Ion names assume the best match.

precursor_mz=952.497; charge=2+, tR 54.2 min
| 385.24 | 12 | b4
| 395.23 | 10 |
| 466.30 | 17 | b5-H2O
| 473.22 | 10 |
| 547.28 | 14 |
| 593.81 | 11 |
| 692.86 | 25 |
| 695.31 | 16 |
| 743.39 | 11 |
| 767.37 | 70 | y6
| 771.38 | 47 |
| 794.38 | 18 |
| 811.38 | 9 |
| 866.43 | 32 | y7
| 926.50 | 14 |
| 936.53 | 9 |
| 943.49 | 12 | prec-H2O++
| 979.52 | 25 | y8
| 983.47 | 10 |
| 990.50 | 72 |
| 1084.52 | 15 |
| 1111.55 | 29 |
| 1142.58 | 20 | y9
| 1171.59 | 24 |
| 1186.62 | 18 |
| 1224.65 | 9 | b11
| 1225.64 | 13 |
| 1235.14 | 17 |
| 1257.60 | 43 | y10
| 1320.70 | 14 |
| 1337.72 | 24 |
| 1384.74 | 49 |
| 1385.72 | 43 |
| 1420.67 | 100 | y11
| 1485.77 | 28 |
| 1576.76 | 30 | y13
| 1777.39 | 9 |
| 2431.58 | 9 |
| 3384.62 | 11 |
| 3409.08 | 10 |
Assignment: LTLGVYDYLVSTQEFR
Posterior probability: 0.99
Modified residues: none
Chemical formula: C88H134N20O27
Explained intensity: 39%
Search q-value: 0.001
Residues the ladder does not order: L1-L3, T12-R16

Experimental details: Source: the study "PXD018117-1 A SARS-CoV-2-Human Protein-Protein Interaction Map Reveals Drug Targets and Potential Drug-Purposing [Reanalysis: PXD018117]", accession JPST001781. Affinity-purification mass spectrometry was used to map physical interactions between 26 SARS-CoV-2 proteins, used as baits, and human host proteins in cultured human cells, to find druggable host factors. Protease used: trypsin. Measured on Q Exactive Plus.